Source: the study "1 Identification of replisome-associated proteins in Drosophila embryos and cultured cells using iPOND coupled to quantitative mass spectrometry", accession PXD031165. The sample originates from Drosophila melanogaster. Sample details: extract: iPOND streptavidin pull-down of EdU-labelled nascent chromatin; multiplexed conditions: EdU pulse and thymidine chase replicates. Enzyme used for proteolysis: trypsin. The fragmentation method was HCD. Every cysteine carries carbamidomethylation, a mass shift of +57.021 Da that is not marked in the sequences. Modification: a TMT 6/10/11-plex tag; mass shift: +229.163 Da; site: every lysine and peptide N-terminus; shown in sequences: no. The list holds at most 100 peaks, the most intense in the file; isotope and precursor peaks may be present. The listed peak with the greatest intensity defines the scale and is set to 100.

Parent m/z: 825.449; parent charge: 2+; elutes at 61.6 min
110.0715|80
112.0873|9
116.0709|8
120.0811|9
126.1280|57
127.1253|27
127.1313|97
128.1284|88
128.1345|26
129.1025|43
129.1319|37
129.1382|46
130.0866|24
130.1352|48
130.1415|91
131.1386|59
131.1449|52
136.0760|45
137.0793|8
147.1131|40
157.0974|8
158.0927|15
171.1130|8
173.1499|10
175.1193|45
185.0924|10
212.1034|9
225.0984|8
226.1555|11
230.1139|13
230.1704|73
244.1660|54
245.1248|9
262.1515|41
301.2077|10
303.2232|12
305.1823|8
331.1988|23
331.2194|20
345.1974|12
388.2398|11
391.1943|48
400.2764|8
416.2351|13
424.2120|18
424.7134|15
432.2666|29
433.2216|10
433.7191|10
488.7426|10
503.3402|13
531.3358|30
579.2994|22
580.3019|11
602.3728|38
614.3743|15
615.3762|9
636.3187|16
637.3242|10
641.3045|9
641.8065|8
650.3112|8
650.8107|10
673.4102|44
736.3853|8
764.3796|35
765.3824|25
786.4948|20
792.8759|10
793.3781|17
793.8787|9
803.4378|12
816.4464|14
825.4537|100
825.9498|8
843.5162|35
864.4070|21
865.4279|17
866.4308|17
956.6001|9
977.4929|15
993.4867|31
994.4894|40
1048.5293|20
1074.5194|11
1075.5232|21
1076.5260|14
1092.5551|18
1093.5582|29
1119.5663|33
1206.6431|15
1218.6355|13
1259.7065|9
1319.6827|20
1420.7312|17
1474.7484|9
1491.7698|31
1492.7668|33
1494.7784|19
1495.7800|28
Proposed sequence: TTVAALGITSDESR
Confidence: high
PTMs: only the fixed ones
Explained intensity: 55%
Order not fixed by the main ion series: T9-D11
Fragment annotation:
* 825.4537 = precursor++
* 127.1313 = reporter ion
* 130.1415 = reporter ion
* 128.1284 = reporter ion
* 230.1704 = cleaved tag
* 131.1386 = reporter ion
* 126.1280 = reporter ion
* 131.1449 = reporter ion
* 130.1352 = reporter ion
* 391.1943 = y_3
* 129.1382 = reporter ion
* 175.1193 = y_1
* 673.4102 = b_5
* 262.1515 = y_2
* 602.3728 = b_4
* 129.1319 = reporter ion
* 843.5162 = b_7
* 1119.5663 = y_11
* 531.3358 = b_3
* 432.2666 = b_2
* 127.1253 = reporter ion
* 128.1345 = reporter ion
* 864.4070 = y_8
* 331.2194 = b_1
* 1048.5293 = y_10
* 786.4948 = b_6
* 1319.6827 = y_13
* 158.0927 = y_1-NH3
* 977.4929 = y_9
* 816.4464 = precursor-H2O++
* 1218.6355 = y_12
* 503.3402 = a_3
* 303.2232 = a_1
* 245.1248 = y_2-NH3
* 1259.7065 = b_11
* 112.0873 = immonium R-NH3
* 956.6001 = b_8
* 825.9498 = precursor++ iso1